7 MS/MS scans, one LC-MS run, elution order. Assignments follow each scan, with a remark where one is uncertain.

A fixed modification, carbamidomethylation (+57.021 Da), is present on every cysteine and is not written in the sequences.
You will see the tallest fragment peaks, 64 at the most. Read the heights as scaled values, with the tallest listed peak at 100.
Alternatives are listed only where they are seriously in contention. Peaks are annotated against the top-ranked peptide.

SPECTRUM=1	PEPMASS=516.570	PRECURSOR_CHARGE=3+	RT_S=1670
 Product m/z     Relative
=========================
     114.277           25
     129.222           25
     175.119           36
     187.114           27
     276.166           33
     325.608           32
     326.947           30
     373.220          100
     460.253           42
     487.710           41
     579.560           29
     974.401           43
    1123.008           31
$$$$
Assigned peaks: 175.119: y1 | 276.166: y2 | 373.220: y3 | 187.114: y3^2+ | 460.253: y4 | 974.401: b8 | 487.710: b8^2+
Call: LEREESDDNSPTR, 90%
Chemical formula: C60H98N20O28
Source protein: Glucose-6-phosphate 1-dehydrogenase (LOC112275726, A9TFZ3)
Residues the ladder does not order: L1-D8

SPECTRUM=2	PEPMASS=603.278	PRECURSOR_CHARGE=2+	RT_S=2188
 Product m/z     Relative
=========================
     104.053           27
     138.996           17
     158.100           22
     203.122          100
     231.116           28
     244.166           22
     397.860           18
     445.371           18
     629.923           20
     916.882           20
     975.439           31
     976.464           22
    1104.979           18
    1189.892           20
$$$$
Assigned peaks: 244.166: y2 | 975.439: y9 | 231.116: b2 | 203.122: a2 | 104.053: imm(M)
Call: MVEGNDTNTPK, 60%

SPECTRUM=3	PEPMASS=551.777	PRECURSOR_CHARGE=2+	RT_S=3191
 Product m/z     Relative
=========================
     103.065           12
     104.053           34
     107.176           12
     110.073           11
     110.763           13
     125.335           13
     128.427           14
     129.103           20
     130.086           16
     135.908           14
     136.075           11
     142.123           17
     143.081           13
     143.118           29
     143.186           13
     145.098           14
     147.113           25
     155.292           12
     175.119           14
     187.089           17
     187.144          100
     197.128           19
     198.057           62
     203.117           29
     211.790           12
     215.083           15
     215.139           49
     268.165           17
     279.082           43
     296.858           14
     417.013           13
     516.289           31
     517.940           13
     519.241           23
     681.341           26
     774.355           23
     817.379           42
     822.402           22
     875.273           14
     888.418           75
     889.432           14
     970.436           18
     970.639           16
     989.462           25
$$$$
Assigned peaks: 175.119: y1 | 516.289: y5 | 817.379: y8 | 888.418: y9 | 989.462: y10 | 215.139: b2 | 197.128: b2-H2O | 268.165: b3-H2O | 187.144: a2
Call: ITAGEDGNGLR, 99%
Chemical formula: C44H75N15O18
Source protein: Citrate synthase (LOC112275853, A0A2K1IIL3)
Residues the ladder does not order: G4-D6, G7-L10

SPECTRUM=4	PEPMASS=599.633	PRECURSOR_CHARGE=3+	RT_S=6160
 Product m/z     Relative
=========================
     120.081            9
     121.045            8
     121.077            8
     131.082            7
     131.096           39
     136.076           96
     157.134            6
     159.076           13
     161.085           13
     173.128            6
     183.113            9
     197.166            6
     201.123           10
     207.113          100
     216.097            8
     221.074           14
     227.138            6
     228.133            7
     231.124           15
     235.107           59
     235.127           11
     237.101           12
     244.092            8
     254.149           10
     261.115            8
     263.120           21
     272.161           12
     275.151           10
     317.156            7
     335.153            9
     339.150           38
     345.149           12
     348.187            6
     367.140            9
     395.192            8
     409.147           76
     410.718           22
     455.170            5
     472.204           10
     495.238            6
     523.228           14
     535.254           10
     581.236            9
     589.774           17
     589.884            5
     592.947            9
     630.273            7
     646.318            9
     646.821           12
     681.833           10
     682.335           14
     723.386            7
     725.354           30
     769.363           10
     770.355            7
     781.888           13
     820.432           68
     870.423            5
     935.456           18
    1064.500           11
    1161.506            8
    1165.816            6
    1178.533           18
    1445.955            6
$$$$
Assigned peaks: 723.386: y5 | 820.432: y6 | 410.718: y6^2+ | 935.456: y7 | 1064.500: y8 | 1178.533: y9 | 589.774: y9^2+ | 646.318: y10^2+ | 681.833: y11^2+ | 725.354: y12^2+ | 781.888: y13^2+ | 235.107: b2 | 348.187: b3 | 1161.506: y9-NH3 | 207.113: a2 | 131.082: internal SA-CO | 159.076: internal SA | 173.128: internal IS-CO | 183.113: internal IS-H2O | 201.123: internal IS | 216.097: internal NE-CO | 228.133: internal LN | 244.092: internal NE | 254.149: internal ISA-H2O | 272.161: internal ISA | 472.204: internal LNED | 136.076: imm(Y) | 646.821: y10^2+ isotope | 682.335: y11^2+ isotope
Call: AYISALNEDPEQYRK, 99%
Chemical formula: C79H121N21O27
Source protein: Uncharacterized protein (LOC112295984, A0A7I4BN30)
Residues the ladder does not order: A1-Y2, E11-K15

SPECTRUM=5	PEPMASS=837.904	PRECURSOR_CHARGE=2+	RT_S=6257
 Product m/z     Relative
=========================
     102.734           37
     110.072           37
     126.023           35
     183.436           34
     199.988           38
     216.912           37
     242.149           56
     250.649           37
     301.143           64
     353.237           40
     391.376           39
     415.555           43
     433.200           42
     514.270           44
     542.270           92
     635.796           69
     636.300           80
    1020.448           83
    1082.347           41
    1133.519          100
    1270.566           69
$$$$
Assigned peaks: 433.200: y3 | 1020.448: y8 | 1133.519: y9 | 1270.566: y10 | 635.796: y10^2+ | 242.149: b3 | 542.270: b5 | 110.072: imm(H) | 636.300: y10^2+ isotope
Call: ALGYHLEETVEEER, 90%
Chemical formula: C72H111N19O27
Source protein: Alpha-1,4 glucan phosphorylase (LOC112283731, A0A2K1KEE7)
Residues the ladder does not order: A1-G3, E7-E11, E12-R14

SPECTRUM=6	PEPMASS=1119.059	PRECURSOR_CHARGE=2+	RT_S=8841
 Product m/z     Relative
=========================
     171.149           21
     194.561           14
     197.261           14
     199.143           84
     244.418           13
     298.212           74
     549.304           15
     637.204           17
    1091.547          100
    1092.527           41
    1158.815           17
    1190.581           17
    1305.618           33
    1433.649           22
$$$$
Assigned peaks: 549.304: y5 | 1091.547: y10 | 1305.618: y12 | 199.143: b2 | 298.212: b3 | 171.149: a2
Call: VVVIDDYQDVPTQSESALMK, 90%
Chemical formula: C97H157N23O35S
Source protein: Uncharacterized protein (LOC112285750, A9TQ45)
Residues the ladder does not order: I4-Q8, D9-V10, P11-E15, S16-K20

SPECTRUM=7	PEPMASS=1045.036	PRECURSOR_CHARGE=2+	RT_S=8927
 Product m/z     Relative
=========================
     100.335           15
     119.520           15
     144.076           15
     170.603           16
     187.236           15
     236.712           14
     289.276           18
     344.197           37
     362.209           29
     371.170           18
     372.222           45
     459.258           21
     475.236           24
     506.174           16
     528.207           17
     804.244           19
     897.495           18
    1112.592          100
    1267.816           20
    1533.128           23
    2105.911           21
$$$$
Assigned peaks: 372.222: y4 | 459.258: y5 | 1112.592: y11 | 362.209: b3 | 344.197: b3-H2O | 475.236: b4-H2O
Call: IFTMIDQQPTINVESPGAK, 60%

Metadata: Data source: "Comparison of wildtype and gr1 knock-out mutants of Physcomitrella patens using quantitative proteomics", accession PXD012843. Taxon: Physcomitrium patens. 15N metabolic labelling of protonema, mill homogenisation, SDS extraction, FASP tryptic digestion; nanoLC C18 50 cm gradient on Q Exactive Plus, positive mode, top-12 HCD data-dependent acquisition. Peptides were produced with trypsin as the protease. Fragmentation technique: HCD.